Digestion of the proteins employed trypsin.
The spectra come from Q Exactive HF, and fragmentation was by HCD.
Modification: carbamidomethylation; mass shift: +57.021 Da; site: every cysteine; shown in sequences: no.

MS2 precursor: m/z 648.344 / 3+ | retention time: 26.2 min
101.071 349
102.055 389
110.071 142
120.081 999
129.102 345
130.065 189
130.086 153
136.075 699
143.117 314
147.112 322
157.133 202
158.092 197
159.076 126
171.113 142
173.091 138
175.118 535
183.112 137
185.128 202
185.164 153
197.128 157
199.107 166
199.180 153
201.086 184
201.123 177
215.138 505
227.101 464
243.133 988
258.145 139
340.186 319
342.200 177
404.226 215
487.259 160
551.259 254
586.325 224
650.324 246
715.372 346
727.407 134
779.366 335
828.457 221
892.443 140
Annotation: 175.118: y1; 404.226: y4; 551.259: y5; 650.324: y6; 779.366: y7; 892.443: y8; 243.133: b2; 342.200: b3; 158.092: y1-NH3; 487.259: y5-CH4SO; 586.325: y6-CH4SO; 715.372: y7-CH4SO; 828.457: y8-CH4SO; 215.138: a2; 340.186: internal PEI; 102.055: E immonium
Sequence: IEVPEIAEGLIEVM[Oxidation]AASR, probability 0.90
Modified residues: oxidation on M14
Molecular formula: C84H143N21O29S
Calculated mass: 1942.0081 Da
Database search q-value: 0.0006
Precursor neutral mass: 1942.010 Da
Order not shown by the fragments: I1-E2, P4-L10, A15-S17